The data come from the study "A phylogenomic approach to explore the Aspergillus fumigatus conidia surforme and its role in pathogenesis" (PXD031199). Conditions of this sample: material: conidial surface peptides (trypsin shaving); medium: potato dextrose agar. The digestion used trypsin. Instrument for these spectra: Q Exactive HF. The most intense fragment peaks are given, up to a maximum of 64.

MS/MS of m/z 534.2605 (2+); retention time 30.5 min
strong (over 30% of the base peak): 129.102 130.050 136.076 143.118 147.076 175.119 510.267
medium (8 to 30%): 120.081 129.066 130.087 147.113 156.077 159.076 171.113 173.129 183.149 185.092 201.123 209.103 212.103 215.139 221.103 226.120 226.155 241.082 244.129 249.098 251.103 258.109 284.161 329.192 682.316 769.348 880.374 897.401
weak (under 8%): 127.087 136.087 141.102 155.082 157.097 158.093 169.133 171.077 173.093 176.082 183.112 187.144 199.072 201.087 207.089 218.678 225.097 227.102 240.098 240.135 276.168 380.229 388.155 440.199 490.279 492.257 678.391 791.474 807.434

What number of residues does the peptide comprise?
10 residues in total.

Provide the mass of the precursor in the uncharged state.
From (m/z − 1.00728) × 2 we get 1066.506 Da.

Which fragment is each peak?
y1 +R 175.119, y2 +T 276.168, y4 +SF 510.267, y6 +GD 682.316, y7 +S 769.348, y8 +Q 897.401, b2 +GI 171.113, y1-NH3 158.093, y4-H2O 492.257, y8-NH3 880.374, y8-H2O²⁺ 440.199, a2 143.118, imm F 120.081

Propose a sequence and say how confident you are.
GIQSGDSFTR
Reliability: 99%

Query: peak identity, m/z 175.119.
m/z 175.119 is y1: the last residue (R), charge 1+.

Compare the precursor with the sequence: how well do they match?
Calculated m/z 534.2594 implies an error of +2.0 ppm.

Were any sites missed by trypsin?
None were missed.